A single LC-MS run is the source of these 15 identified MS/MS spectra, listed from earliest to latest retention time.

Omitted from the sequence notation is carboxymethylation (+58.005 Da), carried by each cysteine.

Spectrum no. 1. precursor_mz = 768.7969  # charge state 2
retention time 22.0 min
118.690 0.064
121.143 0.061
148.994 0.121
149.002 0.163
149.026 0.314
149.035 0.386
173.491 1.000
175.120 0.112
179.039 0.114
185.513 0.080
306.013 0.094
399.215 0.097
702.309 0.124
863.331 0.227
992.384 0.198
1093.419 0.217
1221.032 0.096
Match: AEDQTESSCESHR (highly likely, 90%)
PTMs: only the fixed ones; Precursor error: -0.1 ppm; Precursor neutral mass: 1535.579 Da; Order not fixed by the main ion series: A1-Q4, S7-E10, S11-H12
Interpreted peaks: 175.120 (y1), 399.215 (y3), 863.331 (y7), 992.384 (y8), 1093.419 (y9)

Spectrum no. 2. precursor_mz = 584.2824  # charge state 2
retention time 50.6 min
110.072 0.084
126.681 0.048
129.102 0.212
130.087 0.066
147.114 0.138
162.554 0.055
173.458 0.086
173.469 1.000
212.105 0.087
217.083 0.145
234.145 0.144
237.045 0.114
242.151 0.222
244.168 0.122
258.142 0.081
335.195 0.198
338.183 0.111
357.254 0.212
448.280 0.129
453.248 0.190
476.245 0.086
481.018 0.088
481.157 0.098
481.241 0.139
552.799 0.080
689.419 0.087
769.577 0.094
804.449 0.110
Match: TDM[Oxidation]DQIITSK (almost certain, 99%)
PTMs: oxidation on M3; Precursor error: +1.1 ppm; Precursor neutral mass: 1166.550 Da; Order not fixed by the main ion series: T1-D2, Q5-I6
Interpreted peaks: 129.102 (y1-18), 130.087 (y1-17), 147.114 (y1), 217.083 (b2), 234.145 (y2), 335.195 (y3), 448.280 (y4), 476.245 (y8(2+)), 689.419 (y6), 804.449 (y7)

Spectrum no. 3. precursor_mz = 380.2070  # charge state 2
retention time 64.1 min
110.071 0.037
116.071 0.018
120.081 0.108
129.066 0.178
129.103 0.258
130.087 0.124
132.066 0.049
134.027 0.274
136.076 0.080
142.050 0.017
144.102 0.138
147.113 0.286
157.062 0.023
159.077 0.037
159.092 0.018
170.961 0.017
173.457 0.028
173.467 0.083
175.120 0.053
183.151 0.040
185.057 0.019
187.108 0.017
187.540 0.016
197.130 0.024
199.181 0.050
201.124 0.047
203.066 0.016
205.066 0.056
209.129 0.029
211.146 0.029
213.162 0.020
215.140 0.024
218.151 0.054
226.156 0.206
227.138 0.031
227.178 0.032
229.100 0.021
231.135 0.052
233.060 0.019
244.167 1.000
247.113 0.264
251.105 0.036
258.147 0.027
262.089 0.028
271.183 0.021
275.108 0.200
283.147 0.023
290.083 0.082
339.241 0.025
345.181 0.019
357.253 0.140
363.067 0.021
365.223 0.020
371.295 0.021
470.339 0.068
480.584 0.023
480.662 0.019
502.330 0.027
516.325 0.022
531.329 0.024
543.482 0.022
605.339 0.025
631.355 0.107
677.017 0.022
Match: GACLLPK (almost certain, 99%)
PTMs: only the fixed ones; Precursor error: -0.3 ppm; Precursor neutral mass: 758.399 Da; Order not fixed by the main ion series: G1-A2
Interpreted peaks: 129.066 (b2), 129.103 (y1-18), 130.087 (y1-17), 147.113 (y1), 183.151 (internal LP-28), 199.181 (internal LL-28), 205.066 (internal AC-28), 211.146 (internal LP), 226.156 (y2-18), 227.138 (y2-17), 227.178 (internal LL), 233.060 (internal AC), 244.167 (y2), 247.113 (internal CL-28), 262.089 (a3), 275.108 (internal CL), 290.083 (b3), 339.241 (y3-18), 357.253 (y3), 470.339 (y4), 631.355 (y5)

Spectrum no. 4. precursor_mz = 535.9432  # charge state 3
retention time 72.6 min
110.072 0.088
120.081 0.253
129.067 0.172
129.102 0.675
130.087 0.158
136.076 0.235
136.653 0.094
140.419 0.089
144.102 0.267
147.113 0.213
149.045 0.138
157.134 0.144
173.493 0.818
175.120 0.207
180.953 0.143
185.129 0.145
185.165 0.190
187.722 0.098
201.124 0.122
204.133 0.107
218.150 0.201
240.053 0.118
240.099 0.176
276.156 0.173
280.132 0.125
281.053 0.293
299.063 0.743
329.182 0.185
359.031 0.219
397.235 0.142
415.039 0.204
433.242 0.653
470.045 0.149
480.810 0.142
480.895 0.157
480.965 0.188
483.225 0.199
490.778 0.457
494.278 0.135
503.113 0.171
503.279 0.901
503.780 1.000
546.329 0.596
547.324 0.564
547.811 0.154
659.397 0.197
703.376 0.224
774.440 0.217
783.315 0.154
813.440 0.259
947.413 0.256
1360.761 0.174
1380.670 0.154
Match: LKATQCEDLLSQAK (highly likely, 90%)
PTMs: only the fixed ones; Precursor error: -0.1 ppm; Precursor neutral mass: 1604.808 Da; Order not fixed by the main ion series: L1-E7, S11-Q12
Interpreted peaks: 129.102 (y1-18), 130.087 (y1-17), 147.113 (y1), 201.124 (y2-17), 218.150 (y2), 329.182 (y3-17), 433.242 (y4), 546.329 (y5), 659.397 (y6), 774.440 (y7), 947.413 (b8)

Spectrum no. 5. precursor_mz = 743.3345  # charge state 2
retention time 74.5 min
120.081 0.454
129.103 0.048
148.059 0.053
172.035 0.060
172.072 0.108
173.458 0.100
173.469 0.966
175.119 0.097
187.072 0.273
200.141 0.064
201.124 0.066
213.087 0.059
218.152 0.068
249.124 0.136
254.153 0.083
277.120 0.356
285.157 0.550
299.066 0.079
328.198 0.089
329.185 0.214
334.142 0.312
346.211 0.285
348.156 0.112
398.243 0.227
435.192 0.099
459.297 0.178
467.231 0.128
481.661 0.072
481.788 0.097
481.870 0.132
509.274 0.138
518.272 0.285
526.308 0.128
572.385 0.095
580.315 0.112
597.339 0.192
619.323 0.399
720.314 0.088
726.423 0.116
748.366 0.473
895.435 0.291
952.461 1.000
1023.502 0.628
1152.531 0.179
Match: GEFEAGFETGGQTR (almost certain, 99%)
PTMs: none; Precursor error: +0.8 ppm; Precursor neutral mass: 1484.654 Da; Order not fixed by the main ion series: G1-E2, G10-T13
Interpreted peaks: 120.081 (Imm-F), 175.119 (y1), 187.072 (b2), 249.124 (internal EF-28), 277.120 (internal EF), 334.142 (b3), 348.156 (internal FEA), 435.192 (internal GFET), 518.272 (y5), 619.323 (y6), 720.314 (b7-18), 748.366 (y7), 895.435 (y8), 952.461 (y9), 1023.502 (y10), 1152.531 (y11)

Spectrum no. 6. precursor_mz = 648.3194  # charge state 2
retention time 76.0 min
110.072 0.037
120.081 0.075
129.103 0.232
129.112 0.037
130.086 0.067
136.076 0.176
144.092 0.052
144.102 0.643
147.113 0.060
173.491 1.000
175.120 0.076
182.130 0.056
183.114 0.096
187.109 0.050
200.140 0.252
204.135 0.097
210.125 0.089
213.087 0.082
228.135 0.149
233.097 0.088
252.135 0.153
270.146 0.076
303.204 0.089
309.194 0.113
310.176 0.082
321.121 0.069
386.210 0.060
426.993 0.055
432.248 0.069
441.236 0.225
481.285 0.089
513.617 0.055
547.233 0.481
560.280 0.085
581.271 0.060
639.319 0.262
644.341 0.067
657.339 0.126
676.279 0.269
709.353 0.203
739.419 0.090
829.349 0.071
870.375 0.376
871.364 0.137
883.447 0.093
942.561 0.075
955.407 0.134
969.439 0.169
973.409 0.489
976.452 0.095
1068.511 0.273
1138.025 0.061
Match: QVVVCGYGEVGK (almost certain, 99%)
PTMs: only the fixed ones; Precursor error: +1.2 ppm; Precursor neutral mass: 1294.624 Da; Order not fixed by the main ion series: Q1-V2, G6-G8
Interpreted peaks: 129.103 (y1-18), 130.086 (y1-17), 136.076 (Imm-Y), 147.113 (y1), 187.109 (y2-17), 200.140 (a2), 204.135 (y2), 210.125 (b2-18), 228.135 (b2), 303.204 (y3), 309.194 (b3-18), 310.176 (b3-17), 432.248 (y4), 639.319 (precursor-18(2+)), 709.353 (y7), 870.375 (y8), 969.439 (y9), 1068.511 (y10)

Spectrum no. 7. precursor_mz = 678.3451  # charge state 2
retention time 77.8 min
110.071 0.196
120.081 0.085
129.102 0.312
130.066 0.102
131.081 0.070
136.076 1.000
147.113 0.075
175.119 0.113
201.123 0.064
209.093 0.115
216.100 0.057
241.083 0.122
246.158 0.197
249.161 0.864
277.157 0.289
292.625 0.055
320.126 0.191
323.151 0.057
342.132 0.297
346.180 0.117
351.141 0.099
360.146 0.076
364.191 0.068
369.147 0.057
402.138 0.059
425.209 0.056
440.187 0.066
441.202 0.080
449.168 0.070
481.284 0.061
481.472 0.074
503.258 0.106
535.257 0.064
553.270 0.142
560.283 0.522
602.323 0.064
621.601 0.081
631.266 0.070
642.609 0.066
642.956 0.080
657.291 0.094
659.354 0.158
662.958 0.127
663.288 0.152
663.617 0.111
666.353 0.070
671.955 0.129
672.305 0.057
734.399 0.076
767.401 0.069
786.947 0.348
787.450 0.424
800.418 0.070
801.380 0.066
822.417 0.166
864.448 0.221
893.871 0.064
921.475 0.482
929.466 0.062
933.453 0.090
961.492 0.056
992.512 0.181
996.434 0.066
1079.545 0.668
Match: YLSAGPTLQYDK (almost certain, 99%)
PTMs: none; Precursor error: -0.9 ppm; Precursor neutral mass: 1354.676 Da; Order not fixed by the main ion series: Y1-L2, Y10-D11
Interpreted peaks: 129.102 (y1-18), 136.076 (Imm-Y), 147.113 (y1), 201.123 (internal LS), 216.100 (internal SAG), 249.161 (a2), 277.157 (b2), 346.180 (b3-18), 364.191 (b3), 425.209 (y3), 535.257 (y4-18), 553.270 (y4), 666.353 (y5), 767.401 (y6), 864.448 (y7), 921.475 (y8), 992.512 (y9), 1079.545 (y10)

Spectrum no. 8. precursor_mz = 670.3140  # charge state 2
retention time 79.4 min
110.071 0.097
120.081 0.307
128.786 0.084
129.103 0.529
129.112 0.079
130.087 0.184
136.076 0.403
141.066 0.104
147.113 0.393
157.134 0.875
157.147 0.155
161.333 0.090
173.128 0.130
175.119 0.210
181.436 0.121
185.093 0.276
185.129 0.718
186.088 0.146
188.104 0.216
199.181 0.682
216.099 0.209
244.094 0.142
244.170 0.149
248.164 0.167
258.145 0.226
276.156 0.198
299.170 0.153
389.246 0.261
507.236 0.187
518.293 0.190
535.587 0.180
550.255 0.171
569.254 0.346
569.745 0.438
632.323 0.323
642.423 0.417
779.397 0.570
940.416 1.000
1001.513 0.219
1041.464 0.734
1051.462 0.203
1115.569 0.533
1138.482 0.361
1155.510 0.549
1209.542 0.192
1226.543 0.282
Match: LANTCFNEIEK (almost certain, 99%)
PTMs: only the fixed ones; Precursor error: +0.7 ppm; Precursor neutral mass: 1338.613 Da; Order not fixed by the main ion series: N7-E8
Interpreted peaks: 120.081 (Imm-F), 129.103 (y1-18), 130.087 (y1-17), 147.113 (y1), 157.134 (a2), 185.129 (b2), 186.088 (internal AN), 188.104 (internal NT-28), 216.099 (internal NT), 244.094 (internal NE), 258.145 (y2-18), 276.156 (y2), 299.170 (b3), 389.246 (y3), 569.254 (y9-18(2+)), 569.745 (y9-17(2+)), 632.323 (y5), 779.397 (y6), 940.416 (y7), 1041.464 (y8), 1138.482 (y9-17), 1155.510 (y9), 1226.543 (y10)

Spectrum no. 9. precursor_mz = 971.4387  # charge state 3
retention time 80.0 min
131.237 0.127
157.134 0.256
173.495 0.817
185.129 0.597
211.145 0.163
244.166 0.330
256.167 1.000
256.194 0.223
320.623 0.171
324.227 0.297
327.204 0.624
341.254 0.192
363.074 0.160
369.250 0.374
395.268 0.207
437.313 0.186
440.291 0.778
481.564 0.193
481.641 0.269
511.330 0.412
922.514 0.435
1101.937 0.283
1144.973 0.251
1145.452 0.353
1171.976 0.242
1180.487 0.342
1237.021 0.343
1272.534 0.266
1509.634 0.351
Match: LAALALASSENSSSTPEECEEM[Oxidation]SEKPK (highly likely, 90%)
PTMs: oxidation on M22; Precursor error: -0.3 ppm; Precursor neutral mass: 2911.294 Da; Order not fixed by the main ion series: L1-A2, S8-T15, P16-K25, P26-K27
Interpreted peaks: 157.134 (a2), 185.129 (b2), 244.166 (y2), 256.167 (b3), 327.204 (internal AALA), 341.254 (a4), 369.250 (b4), 440.291 (b5), 1144.973 (y20(2+)), 1171.976 (y21-17(2+)), 1180.487 (y21(2+)), 1237.021 (y22(2+)), 1272.534 (y23(2+)), 1509.634 (y12)

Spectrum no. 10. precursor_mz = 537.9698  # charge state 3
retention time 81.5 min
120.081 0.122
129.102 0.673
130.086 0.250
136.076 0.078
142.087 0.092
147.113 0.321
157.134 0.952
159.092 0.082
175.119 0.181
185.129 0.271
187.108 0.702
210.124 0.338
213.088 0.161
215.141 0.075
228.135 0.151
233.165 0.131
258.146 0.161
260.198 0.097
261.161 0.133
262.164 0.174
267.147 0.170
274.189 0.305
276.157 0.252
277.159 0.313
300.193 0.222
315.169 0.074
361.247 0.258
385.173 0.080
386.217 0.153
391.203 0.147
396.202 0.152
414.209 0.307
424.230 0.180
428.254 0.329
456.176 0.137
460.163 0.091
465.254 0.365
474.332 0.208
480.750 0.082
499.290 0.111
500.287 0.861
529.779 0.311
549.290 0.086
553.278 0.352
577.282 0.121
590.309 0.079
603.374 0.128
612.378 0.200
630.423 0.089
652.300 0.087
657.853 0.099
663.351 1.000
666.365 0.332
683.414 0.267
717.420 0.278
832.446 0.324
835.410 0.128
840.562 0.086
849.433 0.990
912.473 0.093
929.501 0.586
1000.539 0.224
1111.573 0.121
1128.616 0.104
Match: LAIEKGEQPISADLK (highly likely, 90%)
PTMs: none; Precursor error: -0.2 ppm; Precursor neutral mass: 1610.888 Da; Order not fixed by the main ion series: L1-A2, E4-G6, E7-I10, S11-D13
Interpreted peaks: 129.102 (y1-18), 130.086 (y1-17), 147.113 (y1), 157.134 (a2), 185.129 (b2), 258.146 (y5-18(2+)), 260.198 (y2), 267.147 (y5(2+)), 428.254 (y4-18), 612.378 (b6), 657.853 (y12(2+)), 1000.539 (y9)

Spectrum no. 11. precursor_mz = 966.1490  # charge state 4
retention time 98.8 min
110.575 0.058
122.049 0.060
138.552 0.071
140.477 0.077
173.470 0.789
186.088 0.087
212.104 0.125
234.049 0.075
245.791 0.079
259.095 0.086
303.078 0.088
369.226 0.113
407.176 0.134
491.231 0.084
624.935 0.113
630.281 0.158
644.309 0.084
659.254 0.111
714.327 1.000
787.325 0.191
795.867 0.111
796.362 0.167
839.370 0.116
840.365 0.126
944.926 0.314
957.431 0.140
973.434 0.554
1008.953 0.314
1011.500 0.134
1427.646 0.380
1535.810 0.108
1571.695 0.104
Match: FVAYNEEEEEEDCSLAGPNSYPGSTGAAVGAHDACR (highly likely, 90%)
PTMs: only the fixed ones; Precursor error: -0.5 ppm; Precursor neutral mass: 3860.567 Da; Order not fixed by the main ion series: F1-L15, P18-N19, P22-A27, A28-V29, G30-A31, H32-D33, A34-R36
Interpreted peaks: 212.104 (internal PN), 259.095 (internal EE), 407.176 (y3), 630.281 (y19(3+)), 659.254 (y5), 714.327 (y15(2+)), 787.325 (y7), 795.867 (y16(2+)), 796.362 (y16(2+) M+1), 839.370 (y17(2+)), 944.926 (y19(2+)), 957.431 (y9), 973.434 (y20(2+)), 1008.953 (y21(2+)), 1427.646 (y15)

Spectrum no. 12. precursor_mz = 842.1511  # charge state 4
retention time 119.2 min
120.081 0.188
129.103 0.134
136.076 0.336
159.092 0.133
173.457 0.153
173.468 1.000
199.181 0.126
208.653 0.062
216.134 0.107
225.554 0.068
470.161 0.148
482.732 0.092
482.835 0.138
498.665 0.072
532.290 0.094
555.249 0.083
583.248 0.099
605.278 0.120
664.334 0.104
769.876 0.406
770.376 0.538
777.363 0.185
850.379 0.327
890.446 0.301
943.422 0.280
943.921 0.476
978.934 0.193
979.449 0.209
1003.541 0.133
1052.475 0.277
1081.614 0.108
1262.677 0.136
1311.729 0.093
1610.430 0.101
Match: LISKPVASDSTYFAWCPDGEHILTATCAPR (highly likely, 90%)
PTMs: only the fixed ones; Precursor error: +0.3 ppm; Precursor neutral mass: 3364.575 Da; Order not fixed by the main ion series: L1-Y12, P17-H21, T24-A25, T26-R30
Interpreted peaks: 120.081 (Imm-F), 136.076 (Imm-Y), 159.092 (Imm-W), 199.181 (a2), 605.278 (y5), 769.876 (y14(2+)), 770.376 (y14(2+) M+1), 777.363 (y7), 850.379 (y15(2+)), 890.446 (y8), 943.422 (y16(2+)), 943.921 (y16(2+) M+1), 978.934 (y17(2+)), 1003.541 (y9), 1052.475 (y18(2+)), 1081.614 (b11-18), 1262.677 (b12)

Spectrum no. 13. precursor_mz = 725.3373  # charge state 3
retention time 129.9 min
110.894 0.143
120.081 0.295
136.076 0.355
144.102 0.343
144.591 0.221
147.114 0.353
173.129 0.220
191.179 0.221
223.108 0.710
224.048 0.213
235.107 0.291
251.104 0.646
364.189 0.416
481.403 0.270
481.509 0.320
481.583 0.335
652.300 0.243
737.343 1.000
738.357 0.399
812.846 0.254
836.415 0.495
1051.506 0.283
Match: SYIATQGCLQNTVNDFWR (highly likely, 90%)
PTMs: only the fixed ones; Precursor error: +0.1 ppm; Precursor neutral mass: 2172.990 Da; Order not fixed by the main ion series: S1-Y2, A4-Q10, N11-T12, N14-R18
Interpreted peaks: 120.081 (Imm-F), 136.076 (Imm-Y), 223.108 (a2), 251.104 (b2), 364.189 (b3), 737.343 (y5), 836.415 (y6), 1051.506 (y8)

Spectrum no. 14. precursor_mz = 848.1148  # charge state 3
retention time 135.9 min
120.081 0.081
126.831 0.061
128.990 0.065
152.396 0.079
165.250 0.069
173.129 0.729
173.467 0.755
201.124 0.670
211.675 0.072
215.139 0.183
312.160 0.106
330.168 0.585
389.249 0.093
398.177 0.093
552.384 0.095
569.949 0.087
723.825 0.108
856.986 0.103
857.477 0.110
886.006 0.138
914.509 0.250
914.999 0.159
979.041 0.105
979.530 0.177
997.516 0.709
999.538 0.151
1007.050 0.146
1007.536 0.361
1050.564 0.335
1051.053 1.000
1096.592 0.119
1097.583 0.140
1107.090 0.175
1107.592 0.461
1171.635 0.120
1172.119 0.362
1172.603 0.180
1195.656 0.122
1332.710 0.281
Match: TVEISGEGGPLGIHVVPFFSSLSGR (highly likely, 90%)
PTMs: none; Precursor error: -0.1 ppm; Precursor neutral mass: 2541.323 Da; Order not fixed by the main ion series: T1-V2, G6-G9, P10-I13, P17-R25
Interpreted peaks: 120.081 (Imm-F), 173.129 (a2), 201.124 (b2), 312.160 (b3-18), 330.168 (b3), 856.986 (y16(2+)), 997.516 (y9), 1007.050 (y20(2+)), 1050.564 (y21(2+)), 1096.592 (y10), 1107.090 (y22(2+)), 1171.635 (y23(2+)), 1195.656 (y11), 1332.710 (y12)

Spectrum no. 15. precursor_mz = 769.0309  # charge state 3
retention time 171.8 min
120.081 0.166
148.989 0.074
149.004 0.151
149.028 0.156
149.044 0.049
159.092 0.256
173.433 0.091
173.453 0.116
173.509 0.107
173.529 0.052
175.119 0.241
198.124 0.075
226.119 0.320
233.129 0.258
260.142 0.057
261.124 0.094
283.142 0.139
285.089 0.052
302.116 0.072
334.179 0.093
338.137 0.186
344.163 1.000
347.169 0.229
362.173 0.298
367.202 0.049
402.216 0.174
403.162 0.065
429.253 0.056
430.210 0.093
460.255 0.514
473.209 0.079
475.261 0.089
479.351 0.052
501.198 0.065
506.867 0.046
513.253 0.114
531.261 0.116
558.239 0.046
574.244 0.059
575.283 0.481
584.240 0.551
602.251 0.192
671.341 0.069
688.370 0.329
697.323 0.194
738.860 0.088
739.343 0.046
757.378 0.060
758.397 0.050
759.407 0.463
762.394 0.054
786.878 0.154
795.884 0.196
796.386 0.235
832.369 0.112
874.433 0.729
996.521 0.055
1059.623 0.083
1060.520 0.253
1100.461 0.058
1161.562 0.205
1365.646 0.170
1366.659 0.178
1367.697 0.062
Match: [Gln->pyro-Glu]-QEPYTLPQGFTWDALDLGDR (almost certain, 99%)
PTMs: cyclisation to pyroglutamate on the N-terminus; Precursor error: +0.4 ppm; Precursor neutral mass: 2304.071 Da; Order not fixed by the main ion series: Q1-P3, P7-Q8, G9-F10, G18-D19
Interpreted peaks: 120.081 (Imm-F), 159.092 (Imm-W), 175.119 (y1), 198.124 (internal PQ-28), 226.119 (internal PQ), 233.129 (internal PY-28), 261.124 (internal PY), 283.142 (internal PQG), 302.116 (internal WD), 338.137 (b3), 344.163 (internal PYT-18), 347.169 (y3), 362.173 (internal PYT), 403.162 (internal TWD), 430.210 (internal PQGF), 460.255 (y4), 473.209 (a4), 475.261 (internal PYTL), 501.198 (b4), 531.261 (internal PQGFT), 575.283 (y5), 584.240 (b5-18), 602.251 (b5), 671.341 (y6-17), 688.370 (y6), 697.323 (b6-18), 759.407 (y7), 786.878 (y14-18(2+)), 795.884 (y14(2+)), 796.386 (y14(2+) M+1), 874.433 (y8), 1060.520 (y9), 1161.562 (y10), 1365.646 (y12), 1366.659 (y12 M+1)

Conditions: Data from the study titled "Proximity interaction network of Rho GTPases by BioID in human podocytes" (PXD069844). The material is from Homo sapiens. The sample: material: immortalized podocytes, streptavidin pulldown; treatment: BioID bait Rac1; genotype: wild type. enzyme=trypsin. Spectra from Orbitrap Fusion.